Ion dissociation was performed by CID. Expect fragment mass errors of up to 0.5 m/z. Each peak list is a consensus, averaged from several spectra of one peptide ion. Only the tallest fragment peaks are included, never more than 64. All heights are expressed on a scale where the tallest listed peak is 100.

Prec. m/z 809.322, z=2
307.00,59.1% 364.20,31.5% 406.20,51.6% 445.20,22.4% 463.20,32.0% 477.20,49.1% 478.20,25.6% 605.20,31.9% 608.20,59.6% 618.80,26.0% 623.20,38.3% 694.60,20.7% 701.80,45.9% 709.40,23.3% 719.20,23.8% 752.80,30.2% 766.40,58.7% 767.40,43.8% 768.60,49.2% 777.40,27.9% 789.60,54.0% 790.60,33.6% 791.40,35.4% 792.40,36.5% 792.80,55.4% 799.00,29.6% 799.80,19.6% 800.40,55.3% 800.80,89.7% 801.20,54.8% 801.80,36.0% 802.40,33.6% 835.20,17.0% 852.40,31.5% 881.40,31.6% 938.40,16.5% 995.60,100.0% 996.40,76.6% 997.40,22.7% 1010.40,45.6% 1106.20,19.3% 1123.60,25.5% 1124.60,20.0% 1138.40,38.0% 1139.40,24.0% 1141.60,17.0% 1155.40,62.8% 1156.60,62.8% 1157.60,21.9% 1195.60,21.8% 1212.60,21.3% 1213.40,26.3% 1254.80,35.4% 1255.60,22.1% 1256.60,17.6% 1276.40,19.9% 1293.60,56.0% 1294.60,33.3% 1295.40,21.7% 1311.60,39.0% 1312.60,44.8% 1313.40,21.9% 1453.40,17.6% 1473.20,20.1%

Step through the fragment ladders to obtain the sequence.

Neutral precursor mass: 1616.629 Da, from m/z 809.322 at charge 2+.

With water plus a proton (19.018) as the starting point, the y ladder from the C-terminus reads:
y ion 307.00: +287.98 = residues left unassigned
y ion 406.20: +99.20 = V
y ion 477.20: +71.00 = A
y ion 608.20: +131.00 = M
y ion 709.40: +101.20 = T
y ion 766.40: +57.00 = G
y ion 881.40: +115.00 = D
y ion 938.40: +57.00 = G
y ion 995.60: +57.20 = G
y ion 1155.40: +159.80 = a gap that may be C + G (this step gives no order)
y ion 1254.80: +99.40 = V
MH+ exceeds the last y ion by 362.84, corresponding to residues left unassigned

b series, read from the N-terminus, beginning at a proton (1.007):
b ion 364.20: +363.19 = residues left unassigned
b ion 463.20: +99.00 = V
b ion 623.20: +160.00 = a gap that may be C + G (this step gives no order)
b ion 852.40: +229.20 = a gap that may be D + N, or K/Q + T (this step gives no order)
b ion 1010.40: +158.00 = a gap that may be A + S, or G + T (this step gives no order)
b ion 1141.60: +131.20 = M
b ion 1212.60: +71.00 = A
b ion 1311.60: +99.00 = V
From the last b ion to the whole peptide (MH+ - H2O): 288.03 = residues left unassigned

From these steps alone: [gap 363.19]V[gap 160.00]GGDGTMAV[gap 287.98].

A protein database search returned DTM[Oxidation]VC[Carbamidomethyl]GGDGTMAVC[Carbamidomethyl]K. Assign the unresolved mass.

DTM[Oxidation] accounts for the 363.19 gap (calc. 363.110).
C[Carbamidomethyl] accounts for the 160.00 gap (calc. 160.031).
C[Carbamidomethyl]K accounts for the 287.98 gap (calc. 288.126).
Its calculated mass is 1616.630 Da, and the precursor gives 1616.629.

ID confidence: 99%
Annotation: 995.60: y10, 996.40: y10 M+1, 1155.40: y11, 608.20: y5, 307.00: y2, 766.40: y7, 800.40: p-H2O++, 406.20: y3, 477.20: y4, 1010.40: b10, 1311.60: b13, 623.20: b5, 1254.80: y12, 463.20: b4, 605.20: b5-H2O, 881.40: y8, 852.40: b8, 364.20: b3, 618.80: y12-H2O++, 719.20: b7-H2O, 709.40: y6, 445.20: b4-H2O, 1212.60: b12, 1453.40: b14-H2O, 1141.60: b11, 938.40: y9